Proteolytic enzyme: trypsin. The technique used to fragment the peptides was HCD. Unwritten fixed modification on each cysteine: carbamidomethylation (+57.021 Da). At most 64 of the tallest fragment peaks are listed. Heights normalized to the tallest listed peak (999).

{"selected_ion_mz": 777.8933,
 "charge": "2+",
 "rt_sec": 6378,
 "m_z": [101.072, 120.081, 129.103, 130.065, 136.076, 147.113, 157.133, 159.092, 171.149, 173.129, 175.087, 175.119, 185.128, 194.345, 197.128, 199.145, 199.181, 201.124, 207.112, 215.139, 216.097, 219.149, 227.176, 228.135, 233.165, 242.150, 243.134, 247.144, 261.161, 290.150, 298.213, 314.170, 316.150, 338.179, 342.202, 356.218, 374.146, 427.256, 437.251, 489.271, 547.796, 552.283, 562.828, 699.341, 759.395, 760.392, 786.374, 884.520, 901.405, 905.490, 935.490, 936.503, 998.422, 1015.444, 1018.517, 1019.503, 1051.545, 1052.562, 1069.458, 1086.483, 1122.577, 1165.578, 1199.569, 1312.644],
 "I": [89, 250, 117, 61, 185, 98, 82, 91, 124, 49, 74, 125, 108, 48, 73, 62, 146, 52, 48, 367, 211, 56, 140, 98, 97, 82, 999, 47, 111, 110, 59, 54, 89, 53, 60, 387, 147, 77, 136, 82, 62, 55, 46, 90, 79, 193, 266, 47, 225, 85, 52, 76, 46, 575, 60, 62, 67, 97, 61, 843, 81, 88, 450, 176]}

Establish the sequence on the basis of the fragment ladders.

Precursor record: m/z 777.8933 | charge 2+ | neutral mass 1553.772 Da.

y-ion series, C-terminus onward, starting at 19.018 (water plus a proton):
y1 175.119: +156.101 = R
y2 338.179: +163.060 = Y
y3 437.251: +99.072 = V
y4 552.283: +115.032 = D
y5 699.341: +147.058 = F
y6 786.374: +87.033 = S
y7 901.405: +115.031 = D
y8 1015.444: +114.039 = N
y9 1086.483: +71.039 = A
y10 1199.569: +113.086 = L/I
y11 1312.644: +113.075 = L/I
From the end of the y ladder to the whole peptide (MH+): 242.14 = a gap (could be E + L/I, or K + N, in either order)

b series from the N-terminal end, starting value H+ (1.007):
b2 243.134: +242.127 = a gap (could be E + L/I, or K + N, in either order)
b3 356.218: +113.084 = L/I

The steps fix [242.127]LLANDSFDVYR, where a mass stands for residues that they leave open. I and L are not distinguished.

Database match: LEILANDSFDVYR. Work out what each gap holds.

- LE: calculated 242.127, observed 242.127
Peptide mass: 1553.773 Da (calculated).

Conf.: 0.99
Identified fragments: 175.119: y1 | 338.179: y2 | 437.251: y3 | 552.283: y4 | 699.341: y5 | 786.374: y6 | 901.405: y7 | 1015.444: y8 | 1086.483: y9 | 1199.569: y10 | 1312.644: y11 | 243.134: b2 | 356.218: b3 | 998.422: y8-NH3 | 1069.458: y9-NH3 | 215.139: a2 | 157.133: internal LA-CO | 185.128: internal LA | 199.181: internal IL-CO | 227.176: internal IL | 298.213: internal ILA | 427.256: internal EILA | 120.081: imm F | 136.076: imm Y